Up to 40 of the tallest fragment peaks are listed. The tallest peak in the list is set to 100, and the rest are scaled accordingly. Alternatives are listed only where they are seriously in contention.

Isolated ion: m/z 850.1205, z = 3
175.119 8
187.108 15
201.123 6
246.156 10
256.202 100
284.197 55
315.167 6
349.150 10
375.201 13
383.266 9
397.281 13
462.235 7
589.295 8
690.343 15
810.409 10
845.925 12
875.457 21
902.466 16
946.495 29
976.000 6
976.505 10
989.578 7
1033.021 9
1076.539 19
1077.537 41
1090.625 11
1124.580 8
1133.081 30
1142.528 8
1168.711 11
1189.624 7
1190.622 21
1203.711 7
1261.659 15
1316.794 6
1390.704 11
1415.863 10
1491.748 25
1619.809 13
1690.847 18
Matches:
  [Carbamidomethyl]-ILLSNFLAQTEALMAGKTVDEAR (85%)
Modifications: carbamidomethylation on the N-terminus
Calculated monoisotopic mass: 2547.3367 Da
Share of listed intensity explained: 86%
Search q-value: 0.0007
Source protein: Glucose-6-phosphate isomerase (Pgi, P52029)
Species: Drosophila melanogaster
Precursor neutral mass: 2547.340 Da
Fragment ions: 175.119 is y1, 201.123 is internal LS, 246.156 is y2, 256.202 is a2, 284.197 is b2, 315.167 is internal LSN, 349.150 is internal SNF, 375.201 is y3, 397.281 is b3, 462.235 is internal LSNF, 589.295 is y5, 690.343 is y6, 810.409 is y15^2, 845.925 is y16^2, 875.457 is y8, 902.466 is y17^2, 946.495 is y9, 976.000 is y18^2, 976.505 is y18^2 M+1, 1033.021 is y19^2, 1076.539 is y20^2, 1077.537 is y10, 1133.081 is y21^2, 1189.624 is y22^2, 1190.622 is y11, 1261.659 is y12, 1390.704 is y13, 1491.748 is y14, 1619.809 is y15, 1690.847 is y16

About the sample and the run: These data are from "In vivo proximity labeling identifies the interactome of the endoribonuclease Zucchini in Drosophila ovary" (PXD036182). Species of origin: Drosophila melanogaster. enzyme=trypsin. The instrument was Orbitrap Eclipse, and the fragmentation method was HCD.